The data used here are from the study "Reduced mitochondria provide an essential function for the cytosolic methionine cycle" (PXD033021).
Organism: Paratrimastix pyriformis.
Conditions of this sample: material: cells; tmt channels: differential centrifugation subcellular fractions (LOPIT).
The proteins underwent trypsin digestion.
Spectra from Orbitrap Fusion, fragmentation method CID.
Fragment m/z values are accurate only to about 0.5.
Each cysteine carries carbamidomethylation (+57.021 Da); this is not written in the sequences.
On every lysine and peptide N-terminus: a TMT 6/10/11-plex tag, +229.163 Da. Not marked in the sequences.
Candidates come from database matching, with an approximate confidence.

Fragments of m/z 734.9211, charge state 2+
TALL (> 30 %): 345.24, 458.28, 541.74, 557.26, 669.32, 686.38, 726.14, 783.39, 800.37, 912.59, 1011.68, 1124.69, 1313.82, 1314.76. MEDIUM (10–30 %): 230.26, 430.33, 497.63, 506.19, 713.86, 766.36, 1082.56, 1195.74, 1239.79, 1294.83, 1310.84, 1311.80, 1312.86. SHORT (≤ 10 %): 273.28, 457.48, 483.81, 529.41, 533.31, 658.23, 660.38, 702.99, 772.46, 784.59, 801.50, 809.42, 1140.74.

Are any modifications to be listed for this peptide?
Modifications to report: none.

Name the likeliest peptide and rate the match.
DIVENPNALVR - 0.99

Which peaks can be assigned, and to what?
[(669.32, "y6"), (783.39, "y7"), (912.59, "y8"), (1011.68, "y9"), (506.19, "y9^2+"), (1124.69, "y10"), (345.24, "b1"), (557.26, "b3"), (686.38, "b4"), (800.37, "b5"), (1082.56, "b8"), (1195.74, "b9"), (1294.83, "b10"), (766.36, "y7-NH3"), (430.33, "a2"), (529.41, "a3"), (658.23, "a4"), (772.46, "a5"), (458.28, "y4 or b2"), (726.14, "precursor-H2O^2+"), (784.59, "y7 isotope"), (801.50, "b5 isotope")]

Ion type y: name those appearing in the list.
y6, y7, y8, y9 and y10.

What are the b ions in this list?
b1, b3, b4, b5, b8, b9 and b10.

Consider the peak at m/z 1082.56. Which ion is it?
Peak at m/z 1082.56, assigned b8: the first 8 residues (DIVENPNA), charge 1+.